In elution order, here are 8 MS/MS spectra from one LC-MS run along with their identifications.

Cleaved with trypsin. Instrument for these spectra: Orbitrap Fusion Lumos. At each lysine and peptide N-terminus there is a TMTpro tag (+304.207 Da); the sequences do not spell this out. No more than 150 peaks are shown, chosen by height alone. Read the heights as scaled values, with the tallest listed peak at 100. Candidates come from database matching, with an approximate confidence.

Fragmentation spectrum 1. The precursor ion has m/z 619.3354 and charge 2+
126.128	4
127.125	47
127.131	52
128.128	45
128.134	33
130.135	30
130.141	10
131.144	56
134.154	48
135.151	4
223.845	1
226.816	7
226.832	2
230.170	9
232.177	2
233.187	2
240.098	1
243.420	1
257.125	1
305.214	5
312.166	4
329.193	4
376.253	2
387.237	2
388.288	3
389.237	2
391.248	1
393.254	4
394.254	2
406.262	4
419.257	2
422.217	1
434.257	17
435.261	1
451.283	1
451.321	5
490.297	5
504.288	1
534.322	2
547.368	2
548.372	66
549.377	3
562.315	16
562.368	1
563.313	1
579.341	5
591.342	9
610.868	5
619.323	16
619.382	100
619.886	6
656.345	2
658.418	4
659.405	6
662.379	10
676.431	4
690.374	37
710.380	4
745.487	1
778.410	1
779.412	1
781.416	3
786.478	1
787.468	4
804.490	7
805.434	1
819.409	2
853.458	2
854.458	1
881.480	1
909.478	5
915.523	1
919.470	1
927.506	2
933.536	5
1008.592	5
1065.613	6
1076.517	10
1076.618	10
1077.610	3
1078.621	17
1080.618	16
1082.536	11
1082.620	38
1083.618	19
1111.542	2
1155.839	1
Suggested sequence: NYGAAQPGR
Confidence: 0.90
What each peak is: 126.128 [tag reporter], 127.125 [tag reporter], 127.131 [tag reporter], 128.128 [tag reporter], 128.134 [tag reporter], 130.135 [tag reporter], 130.141 [tag reporter], 131.144 [tag reporter], 134.154 [tag reporter], 135.151 [tag reporter], 305.214 [whole tag], 312.166 [y3-NH3], 329.193 [y3], 419.257 [b1], 656.345 [y7], 710.380 [b4], 781.416 [b5], 819.409 [y8], 881.480 [a6], 909.478 [b6]

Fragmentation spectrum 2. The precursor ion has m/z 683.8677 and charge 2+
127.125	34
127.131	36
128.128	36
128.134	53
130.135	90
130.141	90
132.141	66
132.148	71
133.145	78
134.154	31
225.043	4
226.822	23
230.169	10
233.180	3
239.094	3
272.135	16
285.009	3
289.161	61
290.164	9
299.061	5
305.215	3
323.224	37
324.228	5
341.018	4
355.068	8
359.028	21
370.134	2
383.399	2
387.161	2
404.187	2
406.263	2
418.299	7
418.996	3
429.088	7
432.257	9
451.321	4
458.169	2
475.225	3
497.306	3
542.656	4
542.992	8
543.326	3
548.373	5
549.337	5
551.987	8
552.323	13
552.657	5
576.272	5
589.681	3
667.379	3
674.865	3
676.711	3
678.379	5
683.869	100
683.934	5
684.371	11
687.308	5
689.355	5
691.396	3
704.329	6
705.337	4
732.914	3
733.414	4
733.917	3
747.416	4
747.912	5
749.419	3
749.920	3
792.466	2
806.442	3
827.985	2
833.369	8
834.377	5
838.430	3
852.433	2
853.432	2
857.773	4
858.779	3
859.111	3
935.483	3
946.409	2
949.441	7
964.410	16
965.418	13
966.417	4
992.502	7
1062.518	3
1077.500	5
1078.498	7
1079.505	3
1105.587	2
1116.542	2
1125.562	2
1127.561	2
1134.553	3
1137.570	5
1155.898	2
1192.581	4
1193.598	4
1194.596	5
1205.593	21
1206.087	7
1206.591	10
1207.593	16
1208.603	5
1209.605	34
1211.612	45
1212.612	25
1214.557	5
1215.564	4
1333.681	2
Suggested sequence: LMEQEGISR
Confidence: 0.90
What each peak is: 127.125 [tag reporter], 127.131 [tag reporter], 128.128 [tag reporter], 128.134 [tag reporter], 130.135 [tag reporter], 130.141 [tag reporter], 132.141 [tag reporter], 132.148 [tag reporter], 133.145 [tag reporter], 134.154 [tag reporter], 305.215 [whole tag], 418.299 [b1], 432.257 [y4], 475.225 [y8^2+], 549.337 [b2], 674.865 [precursor-H2O^2+], 678.379 [b3], 683.869 [precursor^2+], 684.371 [precursor^2+ isotope], 689.355 [y6], 806.442 [b4], 935.483 [b5], 949.441 [y8], 992.502 [b6], 1105.587 [b7]

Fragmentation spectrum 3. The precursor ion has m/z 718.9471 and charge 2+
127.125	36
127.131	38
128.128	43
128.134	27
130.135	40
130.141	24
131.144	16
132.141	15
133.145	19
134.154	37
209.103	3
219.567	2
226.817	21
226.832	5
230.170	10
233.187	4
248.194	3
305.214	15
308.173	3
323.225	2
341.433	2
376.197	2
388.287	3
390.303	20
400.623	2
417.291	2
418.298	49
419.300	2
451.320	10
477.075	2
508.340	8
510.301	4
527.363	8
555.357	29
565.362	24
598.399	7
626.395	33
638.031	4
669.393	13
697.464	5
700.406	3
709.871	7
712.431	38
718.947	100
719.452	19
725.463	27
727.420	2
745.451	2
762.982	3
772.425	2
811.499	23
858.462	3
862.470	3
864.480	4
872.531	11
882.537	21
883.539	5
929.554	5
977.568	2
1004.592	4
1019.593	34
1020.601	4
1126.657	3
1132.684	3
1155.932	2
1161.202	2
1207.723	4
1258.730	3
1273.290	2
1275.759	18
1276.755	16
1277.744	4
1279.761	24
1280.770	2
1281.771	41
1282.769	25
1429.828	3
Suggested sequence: IHAVFGGK
Confidence: 0.99
What each peak is: 127.125 [tag reporter], 127.131 [tag reporter], 128.128 [tag reporter], 128.134 [tag reporter], 130.135 [tag reporter], 130.141 [tag reporter], 131.144 [tag reporter], 132.141 [tag reporter], 133.145 [tag reporter], 134.154 [tag reporter], 209.103 [HA internal], 305.214 [whole tag], 308.173 [HAV internal], 390.303 [a1], 418.298 [b1], 419.300 [b1 isotope], 451.320 [y1], 508.340 [y2], 510.301 [y7^2+], 527.363 [a2], 555.357 [b2], 565.362 [y3], 598.399 [a3], 626.395 [b3], 697.464 [a4], 712.431 [y4], 718.947 [precursor^2+], 719.452 [precursor^2+ isotope], 725.463 [b4], 811.499 [y5], 872.531 [b5], 882.537 [y6], 883.539 [y6 isotope], 929.554 [b6], 1019.593 [y7], 1020.601 [y7 isotope]

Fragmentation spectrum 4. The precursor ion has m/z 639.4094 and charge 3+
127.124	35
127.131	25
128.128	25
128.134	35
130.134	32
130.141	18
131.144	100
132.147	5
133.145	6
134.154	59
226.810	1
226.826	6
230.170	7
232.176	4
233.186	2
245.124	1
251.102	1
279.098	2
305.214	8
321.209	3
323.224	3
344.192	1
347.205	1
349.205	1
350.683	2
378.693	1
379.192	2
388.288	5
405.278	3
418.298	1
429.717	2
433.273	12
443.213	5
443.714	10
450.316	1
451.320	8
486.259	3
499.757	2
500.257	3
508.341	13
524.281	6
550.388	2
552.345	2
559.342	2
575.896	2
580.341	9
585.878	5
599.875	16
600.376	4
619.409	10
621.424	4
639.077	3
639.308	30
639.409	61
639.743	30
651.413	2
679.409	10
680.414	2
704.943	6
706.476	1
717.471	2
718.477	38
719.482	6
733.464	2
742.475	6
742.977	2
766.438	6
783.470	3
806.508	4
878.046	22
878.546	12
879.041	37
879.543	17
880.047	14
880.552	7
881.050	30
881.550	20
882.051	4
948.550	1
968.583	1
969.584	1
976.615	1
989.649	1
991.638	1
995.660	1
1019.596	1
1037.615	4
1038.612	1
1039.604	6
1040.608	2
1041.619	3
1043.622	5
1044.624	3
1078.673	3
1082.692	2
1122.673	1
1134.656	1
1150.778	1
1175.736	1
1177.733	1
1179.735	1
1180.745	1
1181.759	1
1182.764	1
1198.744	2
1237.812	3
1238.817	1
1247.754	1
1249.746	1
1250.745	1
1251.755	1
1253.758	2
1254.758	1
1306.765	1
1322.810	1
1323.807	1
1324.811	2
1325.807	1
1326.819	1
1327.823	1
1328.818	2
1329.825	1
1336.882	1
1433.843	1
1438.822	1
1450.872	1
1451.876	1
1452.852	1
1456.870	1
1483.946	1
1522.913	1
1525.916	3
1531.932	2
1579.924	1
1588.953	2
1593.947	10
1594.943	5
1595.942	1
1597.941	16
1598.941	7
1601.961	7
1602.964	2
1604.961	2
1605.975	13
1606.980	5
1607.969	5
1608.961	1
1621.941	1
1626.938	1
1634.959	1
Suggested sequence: QFVSKPIGK
Confidence: 0.99
What each peak is: 127.124 [tag reporter], 127.131 [tag reporter], 128.128 [tag reporter], 128.134 [tag reporter], 130.134 [tag reporter], 130.141 [tag reporter], 131.144 [tag reporter], 132.147 [tag reporter], 133.145 [tag reporter], 134.154 [tag reporter], 305.214 [whole tag], 405.278 [a1], 433.273 [b1], 451.320 [y1], 508.341 [y2], 552.345 [a2], 575.896 [y5^2+], 580.341 [b2], 599.875 [b5^2+], 600.376 [b5^2+ isotope], 619.409 [y6^2+], 621.424 [y3], 639.409 [precursor^3+], 639.743 [precursor^3+ isotope], 651.413 [a3], 679.409 [b3], 680.414 [b3 isotope], 704.943 [b7^2+], 718.477 [y4], 719.482 [y4 isotope], 742.475 [y8^2+], 742.977 [y8^2+ isotope], 766.438 [b4], 1150.778 [y5], 1198.744 [b5], 1237.812 [y6], 1238.817 [y6 isotope], 1336.882 [y7], 1483.946 [y8]

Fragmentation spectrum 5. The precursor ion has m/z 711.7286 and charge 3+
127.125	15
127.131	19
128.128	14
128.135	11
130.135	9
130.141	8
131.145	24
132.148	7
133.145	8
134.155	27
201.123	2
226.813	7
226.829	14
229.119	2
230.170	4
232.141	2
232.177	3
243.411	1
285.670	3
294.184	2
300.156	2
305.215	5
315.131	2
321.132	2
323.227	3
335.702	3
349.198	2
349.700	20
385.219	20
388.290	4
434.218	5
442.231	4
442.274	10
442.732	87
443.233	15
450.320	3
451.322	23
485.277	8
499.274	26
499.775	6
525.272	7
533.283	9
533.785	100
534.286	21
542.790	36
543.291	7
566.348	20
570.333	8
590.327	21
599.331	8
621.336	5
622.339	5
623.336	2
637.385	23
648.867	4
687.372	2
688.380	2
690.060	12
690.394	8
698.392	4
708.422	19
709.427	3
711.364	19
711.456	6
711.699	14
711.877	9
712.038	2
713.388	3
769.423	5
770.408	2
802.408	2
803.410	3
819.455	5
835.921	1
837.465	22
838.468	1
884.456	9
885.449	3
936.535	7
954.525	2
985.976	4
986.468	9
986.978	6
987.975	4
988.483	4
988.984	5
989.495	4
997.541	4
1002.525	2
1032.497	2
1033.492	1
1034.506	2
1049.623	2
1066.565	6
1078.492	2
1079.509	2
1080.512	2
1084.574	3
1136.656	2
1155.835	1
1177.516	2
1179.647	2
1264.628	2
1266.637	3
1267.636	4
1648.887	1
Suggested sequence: HQQADLSLVEAADK
Confidence: 0.99
What each peak is: 127.125 [tag reporter], 127.131 [tag reporter], 128.128 [tag reporter], 128.135 [tag reporter], 130.135 [tag reporter], 130.141 [tag reporter], 131.145 [tag reporter], 132.148 [tag reporter], 133.145 [tag reporter], 134.155 [tag reporter], 201.123 [LS internal], 229.119 [DL internal], 285.670 [b2^2+], 300.156 [ADL internal], 305.215 [whole tag], 315.131 [QAD internal], 349.700 [b3^2+], 385.219 [b4^2+], 434.218 [b5-NH3^2+], 442.274 [b1], 442.732 [b5^2+], 443.233 [b5^2+ isotope], 451.322 [y1], 499.274 [b6^2+], 499.775 [b6^2+ isotope], 533.785 [b7-H2O^2+], 534.286 [b7-H2O^2+ isotope], 542.790 [b7^2+], 543.291 [b7^2+ isotope], 566.348 [y2], 570.333 [b2], 590.327 [b8-H2O^2+], 599.331 [b8^2+], 637.385 [y3], 648.867 [b9^2+], 698.392 [b3], 708.422 [y4], 709.427 [y4 isotope], 713.388 [b10^2+], 769.423 [b4], 819.455 [y5-H2O], 837.465 [y5], 838.468 [y5 isotope], 884.456 [b5], 936.535 [y6], 997.541 [b6], 1049.623 [y7], 1066.565 [b7-H2O], 1084.574 [b7], 1136.656 [y8], 1179.647 [b8-H2O]

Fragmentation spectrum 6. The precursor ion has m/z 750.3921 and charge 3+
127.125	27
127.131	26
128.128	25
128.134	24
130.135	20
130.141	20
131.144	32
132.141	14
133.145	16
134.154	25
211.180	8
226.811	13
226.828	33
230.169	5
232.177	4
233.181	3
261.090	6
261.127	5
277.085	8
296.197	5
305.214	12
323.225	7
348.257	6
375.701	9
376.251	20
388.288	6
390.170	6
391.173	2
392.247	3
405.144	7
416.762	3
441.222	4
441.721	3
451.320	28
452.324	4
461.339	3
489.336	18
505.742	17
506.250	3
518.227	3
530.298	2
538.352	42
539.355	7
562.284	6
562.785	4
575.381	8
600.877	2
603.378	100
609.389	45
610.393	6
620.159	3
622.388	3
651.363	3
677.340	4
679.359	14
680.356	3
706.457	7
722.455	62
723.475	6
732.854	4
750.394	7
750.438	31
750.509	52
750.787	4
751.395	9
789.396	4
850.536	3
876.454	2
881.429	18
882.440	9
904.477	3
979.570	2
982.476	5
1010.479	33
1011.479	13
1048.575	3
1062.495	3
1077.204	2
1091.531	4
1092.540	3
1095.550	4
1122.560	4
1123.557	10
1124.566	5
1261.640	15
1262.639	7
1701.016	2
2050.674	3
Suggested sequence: STGEAMELM[Oxidation]EQLASK
Confidence: 0.99
What each peak is: 127.125 [tag reporter], 127.131 [tag reporter], 128.128 [tag reporter], 128.134 [tag reporter], 130.135 [tag reporter], 130.141 [tag reporter], 131.144 [tag reporter], 132.141 [tag reporter], 133.145 [tag reporter], 134.154 [tag reporter], 305.214 [whole tag], 390.170 [ELM[Oxidation] internal], 391.173 [ELM[Oxidation] internal isotope], 392.247 [b1], 405.144 [M[Oxidation]EQ internal], 416.762 [y5-H2O^2+], 451.320 [y1], 452.324 [y1 isotope], 518.227 [LM[Oxidation]EQ internal], 538.352 [y2], 539.355 [y2 isotope], 609.389 [y3], 610.393 [y3 isotope], 651.363 [a4], 679.359 [b4], 680.356 [b4 isotope], 750.394 [precursor^3+], 850.536 [y5], 881.429 [b6], 882.440 [b6 isotope], 979.570 [y6], 1010.479 [b7], 1011.479 [b7 isotope], 1123.557 [b8], 1124.566 [b8 isotope]

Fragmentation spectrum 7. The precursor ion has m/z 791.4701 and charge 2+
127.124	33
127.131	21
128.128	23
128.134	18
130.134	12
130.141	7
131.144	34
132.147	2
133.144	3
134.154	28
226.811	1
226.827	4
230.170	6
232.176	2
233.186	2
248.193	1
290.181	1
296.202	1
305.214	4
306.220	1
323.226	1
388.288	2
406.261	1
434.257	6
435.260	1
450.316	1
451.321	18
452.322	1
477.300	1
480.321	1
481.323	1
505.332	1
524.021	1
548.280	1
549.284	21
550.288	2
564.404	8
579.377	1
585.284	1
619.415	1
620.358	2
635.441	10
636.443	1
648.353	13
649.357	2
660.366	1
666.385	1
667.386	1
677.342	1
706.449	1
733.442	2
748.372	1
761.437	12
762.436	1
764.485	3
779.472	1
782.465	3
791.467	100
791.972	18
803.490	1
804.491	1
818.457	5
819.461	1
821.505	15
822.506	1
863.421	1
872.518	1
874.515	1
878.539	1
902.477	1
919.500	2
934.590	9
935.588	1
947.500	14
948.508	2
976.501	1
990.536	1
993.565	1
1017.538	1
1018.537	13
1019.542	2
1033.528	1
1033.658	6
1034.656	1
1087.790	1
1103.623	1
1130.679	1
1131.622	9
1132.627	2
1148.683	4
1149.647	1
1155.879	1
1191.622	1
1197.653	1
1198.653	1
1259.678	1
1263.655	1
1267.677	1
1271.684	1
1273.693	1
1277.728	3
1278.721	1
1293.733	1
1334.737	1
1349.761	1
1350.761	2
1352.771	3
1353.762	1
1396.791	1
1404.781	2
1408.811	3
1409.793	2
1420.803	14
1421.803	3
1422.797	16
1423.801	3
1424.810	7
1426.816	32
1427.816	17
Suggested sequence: EDVLGEALK
Confidence: 0.99
What each peak is: 127.124 [tag reporter], 127.131 [tag reporter], 128.128 [tag reporter], 128.134 [tag reporter], 130.134 [tag reporter], 130.141 [tag reporter], 131.144 [tag reporter], 132.147 [tag reporter], 133.144 [tag reporter], 134.154 [tag reporter], 305.214 [whole tag], 306.220 [whole tag isotope], 406.261 [a1], 434.257 [b1], 435.260 [b1 isotope], 451.321 [y1], 452.322 [y1 isotope], 549.284 [b2], 550.288 [b2 isotope], 564.404 [y2], 620.358 [a3], 635.441 [y3], 636.443 [y3 isotope], 648.353 [b3], 649.357 [b3 isotope], 733.442 [a4], 761.437 [b4], 762.436 [b4 isotope], 764.485 [y4], 782.465 [precursor-H2O^2+], 791.467 [precursor^2+], 791.972 [precursor^2+ isotope], 803.490 [y5-H2O], 804.491 [y5-H2O isotope], 818.457 [b5], 819.461 [b5 isotope], 821.505 [y5], 822.506 [y5 isotope], 919.500 [a6], 934.590 [y6], 935.588 [y6 isotope], 947.500 [b6], 948.508 [b6 isotope], 1018.537 [b7], 1019.542 [b7 isotope], 1033.658 [y7], 1034.656 [y7 isotope], 1103.623 [a8], 1130.679 [y8-H2O], 1131.622 [b8], 1132.627 [b8 isotope], 1148.683 [y8]

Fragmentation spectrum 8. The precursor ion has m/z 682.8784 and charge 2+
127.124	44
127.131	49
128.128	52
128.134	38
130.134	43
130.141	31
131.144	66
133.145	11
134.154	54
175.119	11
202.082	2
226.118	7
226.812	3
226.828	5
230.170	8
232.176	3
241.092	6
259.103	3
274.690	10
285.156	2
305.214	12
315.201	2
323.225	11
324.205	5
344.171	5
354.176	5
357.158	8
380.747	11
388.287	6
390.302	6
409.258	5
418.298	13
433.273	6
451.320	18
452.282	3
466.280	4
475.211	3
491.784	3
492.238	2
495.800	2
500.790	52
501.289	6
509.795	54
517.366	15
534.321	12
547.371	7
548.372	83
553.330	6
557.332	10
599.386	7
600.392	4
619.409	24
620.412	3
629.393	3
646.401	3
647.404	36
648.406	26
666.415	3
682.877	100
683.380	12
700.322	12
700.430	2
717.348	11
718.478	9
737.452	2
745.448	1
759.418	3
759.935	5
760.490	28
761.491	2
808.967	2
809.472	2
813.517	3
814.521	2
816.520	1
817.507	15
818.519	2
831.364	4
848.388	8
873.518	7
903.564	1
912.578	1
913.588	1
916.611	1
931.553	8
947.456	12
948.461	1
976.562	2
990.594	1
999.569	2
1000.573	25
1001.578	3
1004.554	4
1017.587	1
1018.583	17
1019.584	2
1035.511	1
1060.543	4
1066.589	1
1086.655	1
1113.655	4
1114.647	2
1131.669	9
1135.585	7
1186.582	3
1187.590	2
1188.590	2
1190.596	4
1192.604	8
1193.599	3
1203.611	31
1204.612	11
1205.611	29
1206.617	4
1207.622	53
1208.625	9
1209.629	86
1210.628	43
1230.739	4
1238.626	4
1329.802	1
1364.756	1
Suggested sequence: LVMPQMWR
Confidence: 0.90
What each peak is: 127.124 [tag reporter], 127.131 [tag reporter], 128.128 [tag reporter], 128.134 [tag reporter], 130.134 [tag reporter], 130.141 [tag reporter], 131.144 [tag reporter], 133.145 [tag reporter], 134.154 [tag reporter], 175.119 [y1], 305.214 [whole tag], 344.171 [y2-NH3], 390.302 [a1], 418.298 [b1], 475.211 [y3-NH3], 492.238 [y3], 517.366 [b2], 682.877 [precursor^2+], 683.380 [precursor^2+ isotope], 700.322 [y5-NH3], 717.348 [y5], 831.364 [y6-NH3], 848.388 [y6], 873.518 [b5], 947.456 [y7], 948.461 [y7 isotope], 976.562 [a6], 1004.554 [b6], 1364.756 [precursor]
Probably mixed in: QTLLGNSLVVVAPK, 3+, precursor 683.10. Ions: 451.320 [y1], 534.321 [b2], 548.372 [y2], 619.409 [y3], 647.404 [b3], 718.478 [y4], 760.490 [b4], 817.507 [b5], 916.611 [y6], 931.553 [b6], 1018.583 [b7], 1131.669 [b8], 1230.739 [b9], 1329.802 [b10]